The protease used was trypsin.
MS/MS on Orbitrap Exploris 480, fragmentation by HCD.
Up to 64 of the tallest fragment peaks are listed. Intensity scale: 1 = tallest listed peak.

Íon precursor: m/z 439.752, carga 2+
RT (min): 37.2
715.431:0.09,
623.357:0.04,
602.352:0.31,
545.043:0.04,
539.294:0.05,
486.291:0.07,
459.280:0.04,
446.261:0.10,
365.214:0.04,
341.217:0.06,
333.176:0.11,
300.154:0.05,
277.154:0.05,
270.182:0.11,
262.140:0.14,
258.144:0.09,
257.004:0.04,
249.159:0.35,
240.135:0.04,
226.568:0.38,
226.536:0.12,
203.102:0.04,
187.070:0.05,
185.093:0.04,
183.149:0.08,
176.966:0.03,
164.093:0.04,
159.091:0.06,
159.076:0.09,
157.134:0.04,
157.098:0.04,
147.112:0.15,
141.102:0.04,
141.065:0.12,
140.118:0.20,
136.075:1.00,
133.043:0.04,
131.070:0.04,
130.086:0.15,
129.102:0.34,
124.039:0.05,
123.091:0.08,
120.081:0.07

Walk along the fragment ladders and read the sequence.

Precursor m/z 439.752 at 2+ works out to 877.489 Da neutral mass.

y series, reading in from the C-terminus, initial value water plus a proton (19.018):
y1 147.112: +128.094 = K
y2 262.140: +115.028 = D
y3 333.176: +71.036 = A
y4 446.261: +113.085 = L/I
y? 602.352: +156.091 = a gap, perhaps R, or G + V
y? 715.431: +113.079 = L/I
The gap from the last y ion to the whole peptide (MH+) is 163.07, which corresponds to Y

Reading, N- to C-terminus: YL[156.091]LADK (unresolved stretches are given as masses). L stands for leucine or isoleucine, which have the same mass.

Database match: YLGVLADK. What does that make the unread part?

156.091 = GV (calculated 156.090)
The whole peptide comes to 877.491 Da, against 877.489 measured.

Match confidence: 0.99
Peak assignments: 147.112 y1, 262.140 y2, 333.176 y3, 446.261 y4, 602.352 y6, 715.431 y7, 277.154 b2, 129.102 y1-18, 130.086 y1-17, 249.159 a2, 157.098 internal GV, 159.076 internal AD-28, 187.070 internal AD, 270.182 internal LGV, 300.154 internal LAD, 341.217 internal GVLA, 136.075 Y immonium